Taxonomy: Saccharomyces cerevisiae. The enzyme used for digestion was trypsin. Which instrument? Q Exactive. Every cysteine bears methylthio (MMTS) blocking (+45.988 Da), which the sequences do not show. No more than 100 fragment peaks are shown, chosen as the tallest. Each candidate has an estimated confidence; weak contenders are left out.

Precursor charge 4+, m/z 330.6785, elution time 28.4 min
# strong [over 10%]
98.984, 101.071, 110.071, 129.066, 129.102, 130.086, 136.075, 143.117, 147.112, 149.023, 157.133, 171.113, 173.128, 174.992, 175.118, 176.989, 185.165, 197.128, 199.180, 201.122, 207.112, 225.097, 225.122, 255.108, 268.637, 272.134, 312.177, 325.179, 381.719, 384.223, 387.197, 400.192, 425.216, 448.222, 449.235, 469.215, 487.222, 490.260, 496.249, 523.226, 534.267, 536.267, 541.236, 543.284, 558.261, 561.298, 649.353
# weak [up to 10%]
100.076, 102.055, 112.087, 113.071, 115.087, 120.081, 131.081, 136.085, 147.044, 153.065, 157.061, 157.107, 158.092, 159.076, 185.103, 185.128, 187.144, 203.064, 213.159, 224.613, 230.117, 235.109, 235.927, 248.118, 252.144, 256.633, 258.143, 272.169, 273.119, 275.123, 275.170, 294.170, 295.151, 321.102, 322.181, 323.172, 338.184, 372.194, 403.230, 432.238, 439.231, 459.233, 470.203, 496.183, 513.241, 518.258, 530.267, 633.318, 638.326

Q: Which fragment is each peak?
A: y1 +R = 175.118, y2 +H = 312.177, y3 +H = 449.235, y3++ = 225.122, y4 +S = 536.267, y4++ = 268.637, y5 +I = 649.353, y5++ = 325.179, y6++ +I = 381.719, b2 +DR = 272.134, b3 +Q = 400.192, b4 +S = 487.222, b5 +A = 558.261, y1-H2O = 157.107, y1-NH3 = 158.092, y2-NH3 = 295.151, y4-H2O = 518.258, b2-NH3 = 255.108, b4-H2O = 469.215, b4-H2O++ = 235.109, b5-NH3 = 541.236, b9-NH3++ = 496.249, a3 = 372.194, a4 = 459.233, a5 = 530.267, int. ISH = 338.184, Q immonium = 101.071, H immonium = 110.071, R-NH3 immonium = 112.087

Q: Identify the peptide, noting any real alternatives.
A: {"DRQSAIISHHR": "near certain"}